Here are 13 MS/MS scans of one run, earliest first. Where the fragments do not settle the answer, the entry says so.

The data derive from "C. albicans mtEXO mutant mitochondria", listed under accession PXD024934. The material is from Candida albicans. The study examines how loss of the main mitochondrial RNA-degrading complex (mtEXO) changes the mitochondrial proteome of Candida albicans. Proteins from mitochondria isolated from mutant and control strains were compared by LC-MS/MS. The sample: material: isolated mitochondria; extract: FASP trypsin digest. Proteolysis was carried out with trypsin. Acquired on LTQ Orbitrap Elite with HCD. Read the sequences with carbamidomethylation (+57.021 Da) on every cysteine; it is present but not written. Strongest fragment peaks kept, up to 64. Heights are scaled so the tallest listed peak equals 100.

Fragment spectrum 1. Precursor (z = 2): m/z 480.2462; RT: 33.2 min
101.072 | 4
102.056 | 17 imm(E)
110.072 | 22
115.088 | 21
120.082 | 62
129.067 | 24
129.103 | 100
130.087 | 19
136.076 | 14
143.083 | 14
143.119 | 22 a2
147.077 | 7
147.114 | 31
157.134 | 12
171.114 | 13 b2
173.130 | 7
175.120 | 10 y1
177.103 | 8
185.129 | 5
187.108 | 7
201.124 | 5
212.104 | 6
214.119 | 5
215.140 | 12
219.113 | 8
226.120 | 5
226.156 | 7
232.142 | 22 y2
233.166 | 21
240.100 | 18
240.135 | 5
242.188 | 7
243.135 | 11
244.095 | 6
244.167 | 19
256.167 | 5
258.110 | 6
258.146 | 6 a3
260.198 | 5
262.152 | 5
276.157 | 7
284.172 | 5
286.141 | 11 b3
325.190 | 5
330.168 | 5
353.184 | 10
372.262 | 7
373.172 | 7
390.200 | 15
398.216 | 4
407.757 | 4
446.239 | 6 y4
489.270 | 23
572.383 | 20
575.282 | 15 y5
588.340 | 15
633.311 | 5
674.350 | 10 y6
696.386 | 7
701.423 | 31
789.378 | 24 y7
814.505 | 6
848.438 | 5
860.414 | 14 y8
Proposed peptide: VADVEVDGR
ID confidence: secure
Backbone bonds with an ion: 7 of 8
From protein: GTP-binding protein RHO1 (RHO1, O42825)

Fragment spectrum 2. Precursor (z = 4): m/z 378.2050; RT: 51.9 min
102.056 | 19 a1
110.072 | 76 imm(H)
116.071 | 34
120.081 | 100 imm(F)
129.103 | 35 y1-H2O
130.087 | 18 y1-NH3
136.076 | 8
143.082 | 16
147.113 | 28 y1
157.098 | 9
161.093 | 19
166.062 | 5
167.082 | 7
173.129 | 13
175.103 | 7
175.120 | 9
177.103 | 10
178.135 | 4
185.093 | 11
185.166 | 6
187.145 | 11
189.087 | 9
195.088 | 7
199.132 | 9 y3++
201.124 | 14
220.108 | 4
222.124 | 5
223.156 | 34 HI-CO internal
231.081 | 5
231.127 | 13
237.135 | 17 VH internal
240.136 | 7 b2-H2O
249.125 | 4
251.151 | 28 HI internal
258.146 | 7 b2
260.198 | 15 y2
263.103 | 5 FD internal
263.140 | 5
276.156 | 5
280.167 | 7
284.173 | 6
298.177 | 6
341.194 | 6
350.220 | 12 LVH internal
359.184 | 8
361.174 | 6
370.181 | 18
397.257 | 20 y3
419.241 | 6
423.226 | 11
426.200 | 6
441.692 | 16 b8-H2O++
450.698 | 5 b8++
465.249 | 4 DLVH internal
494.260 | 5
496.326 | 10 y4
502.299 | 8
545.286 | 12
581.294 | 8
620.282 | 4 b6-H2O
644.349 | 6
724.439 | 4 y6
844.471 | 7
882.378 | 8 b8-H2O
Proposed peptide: EKHEGGFDLVHIK isolated at M+1
ID confidence: secure
Backbone bonds with an ion: 7 of 12

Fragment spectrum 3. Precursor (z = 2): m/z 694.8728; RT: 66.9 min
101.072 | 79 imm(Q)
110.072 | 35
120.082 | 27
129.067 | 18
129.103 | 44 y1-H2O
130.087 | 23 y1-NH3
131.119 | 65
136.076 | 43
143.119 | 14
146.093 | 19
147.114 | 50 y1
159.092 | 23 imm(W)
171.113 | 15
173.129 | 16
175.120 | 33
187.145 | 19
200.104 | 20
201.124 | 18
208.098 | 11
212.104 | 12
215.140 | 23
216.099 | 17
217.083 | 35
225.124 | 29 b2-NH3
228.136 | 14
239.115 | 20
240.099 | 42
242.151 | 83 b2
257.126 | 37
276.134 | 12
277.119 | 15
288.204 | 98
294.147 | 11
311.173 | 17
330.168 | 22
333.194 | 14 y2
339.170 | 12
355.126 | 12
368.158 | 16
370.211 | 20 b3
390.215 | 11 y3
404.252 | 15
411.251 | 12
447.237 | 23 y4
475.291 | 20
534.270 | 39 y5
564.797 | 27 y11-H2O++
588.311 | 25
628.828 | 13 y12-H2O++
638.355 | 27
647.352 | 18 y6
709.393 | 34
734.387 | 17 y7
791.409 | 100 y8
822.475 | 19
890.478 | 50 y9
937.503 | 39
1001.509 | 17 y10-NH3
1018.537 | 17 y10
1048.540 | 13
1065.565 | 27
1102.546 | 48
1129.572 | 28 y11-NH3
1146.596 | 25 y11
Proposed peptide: LQQQVGSLSGGWK isolated at M+1
ID confidence: secure
Backbone bonds with an ion: 11 of 12
From protein: Elf1p (ELF1, A0A1D8PTY4)

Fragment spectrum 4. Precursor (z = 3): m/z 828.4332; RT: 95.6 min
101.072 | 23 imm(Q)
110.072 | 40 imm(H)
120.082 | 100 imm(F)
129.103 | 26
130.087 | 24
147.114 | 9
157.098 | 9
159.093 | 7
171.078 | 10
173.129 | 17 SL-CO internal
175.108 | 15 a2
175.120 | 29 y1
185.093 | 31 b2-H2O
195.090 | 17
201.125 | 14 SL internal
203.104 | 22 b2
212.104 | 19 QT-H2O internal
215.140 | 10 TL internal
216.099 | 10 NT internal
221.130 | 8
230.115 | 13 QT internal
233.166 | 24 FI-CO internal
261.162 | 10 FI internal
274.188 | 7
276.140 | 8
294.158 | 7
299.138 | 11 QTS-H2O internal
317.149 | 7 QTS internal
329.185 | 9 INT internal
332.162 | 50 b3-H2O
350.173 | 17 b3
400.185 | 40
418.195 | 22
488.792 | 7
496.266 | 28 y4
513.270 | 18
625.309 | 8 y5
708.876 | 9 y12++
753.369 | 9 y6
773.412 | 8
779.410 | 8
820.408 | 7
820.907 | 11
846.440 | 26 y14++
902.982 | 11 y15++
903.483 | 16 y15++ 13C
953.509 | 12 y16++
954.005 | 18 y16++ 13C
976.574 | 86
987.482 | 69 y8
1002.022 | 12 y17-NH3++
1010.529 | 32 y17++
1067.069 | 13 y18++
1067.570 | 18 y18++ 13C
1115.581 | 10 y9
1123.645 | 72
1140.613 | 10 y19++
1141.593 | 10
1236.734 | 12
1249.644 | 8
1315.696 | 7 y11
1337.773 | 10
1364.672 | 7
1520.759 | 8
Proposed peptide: TTFINTLFQTSLKPHQEPSHR isolated at M+1
ID confidence: secure
Backbone bonds with an ion: 14 of 20
From protein: Septin (CDC12, A0A1D8PCY5)

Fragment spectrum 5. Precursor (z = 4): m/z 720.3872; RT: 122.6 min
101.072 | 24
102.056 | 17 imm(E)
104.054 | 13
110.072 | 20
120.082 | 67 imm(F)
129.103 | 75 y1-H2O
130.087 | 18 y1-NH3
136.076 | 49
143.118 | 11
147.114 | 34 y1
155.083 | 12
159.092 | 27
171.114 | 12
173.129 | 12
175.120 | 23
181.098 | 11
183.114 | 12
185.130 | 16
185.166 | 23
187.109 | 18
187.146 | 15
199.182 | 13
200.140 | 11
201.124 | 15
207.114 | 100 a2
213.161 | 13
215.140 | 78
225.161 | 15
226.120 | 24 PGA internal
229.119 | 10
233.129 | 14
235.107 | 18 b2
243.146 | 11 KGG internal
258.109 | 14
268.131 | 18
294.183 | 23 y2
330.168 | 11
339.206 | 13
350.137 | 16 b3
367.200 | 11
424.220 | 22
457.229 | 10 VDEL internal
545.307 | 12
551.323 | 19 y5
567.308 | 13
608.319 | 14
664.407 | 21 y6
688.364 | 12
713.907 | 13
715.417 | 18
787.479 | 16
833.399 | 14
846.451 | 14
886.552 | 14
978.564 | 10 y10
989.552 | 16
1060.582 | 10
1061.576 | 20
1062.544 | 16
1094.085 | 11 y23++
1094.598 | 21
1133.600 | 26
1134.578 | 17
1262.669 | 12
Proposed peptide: SFDVNKPGADVDELKGGVAGGSILTGVFK isolated at M+1
ID confidence: probable
Backbone bonds with an ion: 8 of 28
From protein: Eukaryotic translation initiation factor 2 subunit gamma (GCD11, Q5AGF6)

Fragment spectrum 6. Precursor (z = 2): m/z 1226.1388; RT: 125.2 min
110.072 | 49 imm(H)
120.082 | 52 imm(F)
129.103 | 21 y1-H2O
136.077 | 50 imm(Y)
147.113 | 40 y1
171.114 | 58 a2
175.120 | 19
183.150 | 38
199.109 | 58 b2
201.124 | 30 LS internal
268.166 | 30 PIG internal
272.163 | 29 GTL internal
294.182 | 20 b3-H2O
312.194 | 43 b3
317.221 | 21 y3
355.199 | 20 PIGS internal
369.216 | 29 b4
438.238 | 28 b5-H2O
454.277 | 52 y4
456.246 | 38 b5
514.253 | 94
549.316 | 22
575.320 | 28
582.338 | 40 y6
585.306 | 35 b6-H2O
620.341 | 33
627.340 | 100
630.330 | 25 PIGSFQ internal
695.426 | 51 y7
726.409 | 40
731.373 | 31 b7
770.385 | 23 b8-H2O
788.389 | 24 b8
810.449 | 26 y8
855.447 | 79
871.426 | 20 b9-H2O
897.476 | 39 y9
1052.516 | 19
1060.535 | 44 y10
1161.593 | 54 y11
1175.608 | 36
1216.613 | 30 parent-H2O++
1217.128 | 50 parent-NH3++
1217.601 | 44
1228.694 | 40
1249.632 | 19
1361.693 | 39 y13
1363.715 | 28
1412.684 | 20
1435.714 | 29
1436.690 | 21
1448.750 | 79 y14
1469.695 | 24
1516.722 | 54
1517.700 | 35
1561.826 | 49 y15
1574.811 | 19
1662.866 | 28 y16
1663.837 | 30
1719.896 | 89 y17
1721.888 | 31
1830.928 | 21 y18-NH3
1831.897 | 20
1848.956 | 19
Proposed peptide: TPIGSFQGTLSSLTYSDLGAHAVK isolated at M+1
ID confidence: secure
Backbone bonds with an ion: 18 of 23
From protein: Acetyl-CoA acetyltransferase (ERG10, A0A1D8PH52)

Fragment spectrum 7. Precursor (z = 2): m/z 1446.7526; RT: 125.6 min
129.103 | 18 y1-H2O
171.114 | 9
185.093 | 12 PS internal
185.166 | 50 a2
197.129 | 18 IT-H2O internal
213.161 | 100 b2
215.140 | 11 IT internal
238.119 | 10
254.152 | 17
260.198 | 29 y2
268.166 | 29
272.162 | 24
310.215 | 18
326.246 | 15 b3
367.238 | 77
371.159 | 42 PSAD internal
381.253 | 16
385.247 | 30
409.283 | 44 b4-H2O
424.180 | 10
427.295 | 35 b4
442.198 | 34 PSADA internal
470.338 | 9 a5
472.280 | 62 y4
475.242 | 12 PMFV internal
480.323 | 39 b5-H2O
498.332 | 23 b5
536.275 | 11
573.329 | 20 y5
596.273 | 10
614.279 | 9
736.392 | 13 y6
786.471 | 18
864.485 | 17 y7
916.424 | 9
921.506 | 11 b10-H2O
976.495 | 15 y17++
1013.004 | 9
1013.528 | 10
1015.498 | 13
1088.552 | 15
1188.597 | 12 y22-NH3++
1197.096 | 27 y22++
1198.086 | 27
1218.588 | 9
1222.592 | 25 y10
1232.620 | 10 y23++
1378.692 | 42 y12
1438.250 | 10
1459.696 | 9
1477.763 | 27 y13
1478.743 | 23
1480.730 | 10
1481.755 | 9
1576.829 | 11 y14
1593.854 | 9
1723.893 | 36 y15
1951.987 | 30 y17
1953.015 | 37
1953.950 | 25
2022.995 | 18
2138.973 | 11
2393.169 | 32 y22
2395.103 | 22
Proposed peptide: VIITAPSADAPMFVVGVNEDKYTPDLK isolated at M+2
ID confidence: secure
Backbone bonds with an ion: 15 of 26
From protein: Glyceraldehyde-3-phosphate dehydrogenase (TDH3, Q5ADM7)

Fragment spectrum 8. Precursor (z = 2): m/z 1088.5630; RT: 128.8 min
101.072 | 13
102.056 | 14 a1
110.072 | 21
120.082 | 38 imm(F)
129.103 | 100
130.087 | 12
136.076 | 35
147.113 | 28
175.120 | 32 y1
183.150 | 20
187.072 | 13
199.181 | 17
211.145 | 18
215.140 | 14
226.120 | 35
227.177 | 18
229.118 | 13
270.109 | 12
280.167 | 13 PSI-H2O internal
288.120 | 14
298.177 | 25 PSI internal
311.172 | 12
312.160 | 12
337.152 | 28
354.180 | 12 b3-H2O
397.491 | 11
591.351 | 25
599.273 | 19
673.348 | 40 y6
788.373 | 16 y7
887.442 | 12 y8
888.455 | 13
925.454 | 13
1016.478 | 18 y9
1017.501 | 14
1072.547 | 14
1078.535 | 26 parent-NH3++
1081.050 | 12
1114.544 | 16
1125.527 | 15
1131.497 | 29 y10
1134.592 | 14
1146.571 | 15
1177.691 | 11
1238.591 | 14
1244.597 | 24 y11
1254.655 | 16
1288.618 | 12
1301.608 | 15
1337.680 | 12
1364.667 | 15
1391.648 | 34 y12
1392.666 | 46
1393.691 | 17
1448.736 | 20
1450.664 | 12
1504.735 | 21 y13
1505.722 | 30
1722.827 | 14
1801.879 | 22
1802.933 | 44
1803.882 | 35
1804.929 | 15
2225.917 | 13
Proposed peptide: ENKPSIIFIDEVDALCGPR isolated at M+3
ID confidence: secure
Backbone bonds with an ion: 9 of 18
From protein: Vacuolar protein sorting-associated protein 4 (VPS4, Q5AG40)

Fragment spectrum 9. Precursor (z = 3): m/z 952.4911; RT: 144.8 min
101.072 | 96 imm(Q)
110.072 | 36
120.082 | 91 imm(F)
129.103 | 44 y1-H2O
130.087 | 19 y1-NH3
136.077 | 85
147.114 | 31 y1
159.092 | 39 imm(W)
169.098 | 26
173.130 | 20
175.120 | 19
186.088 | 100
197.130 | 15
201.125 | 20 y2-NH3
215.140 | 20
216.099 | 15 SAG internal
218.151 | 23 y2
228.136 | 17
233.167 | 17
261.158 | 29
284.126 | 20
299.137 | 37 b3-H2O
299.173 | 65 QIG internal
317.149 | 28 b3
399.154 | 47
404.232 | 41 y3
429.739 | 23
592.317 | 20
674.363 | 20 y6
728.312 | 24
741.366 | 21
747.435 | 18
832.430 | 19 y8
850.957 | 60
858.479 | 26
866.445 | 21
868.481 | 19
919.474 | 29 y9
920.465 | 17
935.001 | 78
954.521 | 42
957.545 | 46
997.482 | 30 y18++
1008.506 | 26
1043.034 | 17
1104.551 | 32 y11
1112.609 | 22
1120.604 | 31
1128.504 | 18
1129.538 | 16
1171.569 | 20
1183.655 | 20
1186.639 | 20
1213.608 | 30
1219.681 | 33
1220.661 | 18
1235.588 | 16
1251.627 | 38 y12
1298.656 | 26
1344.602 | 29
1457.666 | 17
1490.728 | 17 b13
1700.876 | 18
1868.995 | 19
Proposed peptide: TSQIGNLFRPDNFIFGQSSAGNVWAK isolated at M+1
ID confidence: favoured
Not ruled out: TSQIGNLFRPDN(deam)FIFGQSSAGNVWAK [outside chance]
From protein: Tubulin beta chain (TUB2, P10875)

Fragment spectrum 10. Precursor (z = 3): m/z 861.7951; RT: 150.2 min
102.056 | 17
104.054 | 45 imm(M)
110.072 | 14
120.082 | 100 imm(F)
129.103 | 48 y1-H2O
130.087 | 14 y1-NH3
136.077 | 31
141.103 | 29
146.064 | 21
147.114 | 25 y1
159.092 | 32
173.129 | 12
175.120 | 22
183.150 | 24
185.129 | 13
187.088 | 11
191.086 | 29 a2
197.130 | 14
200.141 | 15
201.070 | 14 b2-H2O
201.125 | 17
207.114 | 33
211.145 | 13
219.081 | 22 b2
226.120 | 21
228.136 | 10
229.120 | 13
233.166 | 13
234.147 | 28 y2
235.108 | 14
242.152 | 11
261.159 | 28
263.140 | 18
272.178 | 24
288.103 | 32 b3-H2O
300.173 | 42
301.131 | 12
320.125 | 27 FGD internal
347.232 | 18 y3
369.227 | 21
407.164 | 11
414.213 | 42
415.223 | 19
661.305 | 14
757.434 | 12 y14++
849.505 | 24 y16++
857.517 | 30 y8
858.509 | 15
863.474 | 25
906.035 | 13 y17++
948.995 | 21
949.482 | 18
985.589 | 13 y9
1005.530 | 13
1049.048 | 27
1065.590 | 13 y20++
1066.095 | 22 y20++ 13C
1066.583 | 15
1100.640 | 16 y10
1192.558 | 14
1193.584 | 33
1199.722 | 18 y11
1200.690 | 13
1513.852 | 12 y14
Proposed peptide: MSSFGDFIALSNIVDKPTAQIISK isolated at M+1
ID confidence: secure
Backbone bonds with an ion: 12 of 23
From protein: Bifunctional phosphoribosylaminoimidazolecarboxamide formyltransferase/IMP cyclohydrolase (ADE17, Q5A6R2)

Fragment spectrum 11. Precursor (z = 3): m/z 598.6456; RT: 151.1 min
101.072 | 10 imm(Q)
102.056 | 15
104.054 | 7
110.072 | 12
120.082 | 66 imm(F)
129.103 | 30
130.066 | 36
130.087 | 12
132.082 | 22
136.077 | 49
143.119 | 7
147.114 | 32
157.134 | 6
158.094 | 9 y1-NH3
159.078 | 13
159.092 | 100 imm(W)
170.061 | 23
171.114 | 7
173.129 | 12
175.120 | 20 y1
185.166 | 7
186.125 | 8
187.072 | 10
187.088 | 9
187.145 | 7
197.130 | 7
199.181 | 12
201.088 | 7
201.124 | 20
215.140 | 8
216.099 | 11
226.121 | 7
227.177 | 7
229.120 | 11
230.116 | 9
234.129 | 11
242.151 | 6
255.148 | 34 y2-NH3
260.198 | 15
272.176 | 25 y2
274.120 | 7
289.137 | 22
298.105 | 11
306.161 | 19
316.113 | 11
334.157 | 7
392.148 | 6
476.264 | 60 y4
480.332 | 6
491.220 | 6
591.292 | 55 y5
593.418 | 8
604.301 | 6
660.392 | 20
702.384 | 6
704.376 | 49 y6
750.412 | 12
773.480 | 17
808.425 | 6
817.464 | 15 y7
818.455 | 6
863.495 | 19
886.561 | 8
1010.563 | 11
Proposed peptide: WLTQSSSWLLDGFPR isolated at M+1
ID confidence: probable
Backbone bonds with an ion: 6 of 14
From protein: GTP:AMP phosphotransferase, mitochondrial (ADK2, A0A1D8PQH7)

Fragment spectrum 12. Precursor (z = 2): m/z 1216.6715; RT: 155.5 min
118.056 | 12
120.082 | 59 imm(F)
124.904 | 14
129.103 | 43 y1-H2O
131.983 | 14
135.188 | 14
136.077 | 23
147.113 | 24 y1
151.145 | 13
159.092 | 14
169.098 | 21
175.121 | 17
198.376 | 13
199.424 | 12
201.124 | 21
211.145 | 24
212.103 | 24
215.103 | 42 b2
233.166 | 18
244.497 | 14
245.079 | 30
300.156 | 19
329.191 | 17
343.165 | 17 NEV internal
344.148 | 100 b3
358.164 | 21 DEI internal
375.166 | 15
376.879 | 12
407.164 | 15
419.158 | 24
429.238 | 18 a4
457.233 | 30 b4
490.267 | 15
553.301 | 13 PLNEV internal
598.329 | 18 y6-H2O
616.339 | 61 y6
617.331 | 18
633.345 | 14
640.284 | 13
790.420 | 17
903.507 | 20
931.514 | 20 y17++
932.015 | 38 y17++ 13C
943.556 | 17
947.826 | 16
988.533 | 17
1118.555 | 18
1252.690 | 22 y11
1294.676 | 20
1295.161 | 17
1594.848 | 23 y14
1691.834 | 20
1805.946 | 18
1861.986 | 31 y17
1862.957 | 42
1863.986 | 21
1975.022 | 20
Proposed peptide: VDEILGPLNEVFFTIKPSEGVK isolated at M+1
ID confidence: probable
Backbone bonds with an ion: 8 of 21
From protein: H/ACA ribonucleoprotein complex subunit (GAR1, A0A1D8PF56)

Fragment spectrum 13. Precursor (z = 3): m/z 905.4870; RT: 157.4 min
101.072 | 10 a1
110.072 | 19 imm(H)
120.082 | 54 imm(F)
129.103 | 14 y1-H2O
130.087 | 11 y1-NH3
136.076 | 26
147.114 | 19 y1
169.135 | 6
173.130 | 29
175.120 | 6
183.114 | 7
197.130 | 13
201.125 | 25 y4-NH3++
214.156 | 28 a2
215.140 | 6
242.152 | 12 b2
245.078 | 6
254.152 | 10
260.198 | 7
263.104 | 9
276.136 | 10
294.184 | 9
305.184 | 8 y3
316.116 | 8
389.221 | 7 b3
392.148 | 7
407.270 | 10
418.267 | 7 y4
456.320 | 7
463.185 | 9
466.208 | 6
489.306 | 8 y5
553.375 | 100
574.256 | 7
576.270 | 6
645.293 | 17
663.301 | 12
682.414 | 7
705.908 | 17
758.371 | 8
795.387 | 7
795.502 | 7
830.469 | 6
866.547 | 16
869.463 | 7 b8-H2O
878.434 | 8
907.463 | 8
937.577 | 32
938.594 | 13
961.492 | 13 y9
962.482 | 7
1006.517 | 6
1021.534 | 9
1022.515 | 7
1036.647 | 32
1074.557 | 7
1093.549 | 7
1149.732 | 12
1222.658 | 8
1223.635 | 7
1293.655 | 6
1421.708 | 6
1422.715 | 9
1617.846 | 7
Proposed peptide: QIFQIAADHAPSIVFIDEIDAIGTK isolated at M+2
ID confidence: probable
Backbone bonds with an ion: 7 of 24
From protein: 26S proteasome regulatory subunit 4 homolog (RPT2, A0A1D8PIV7)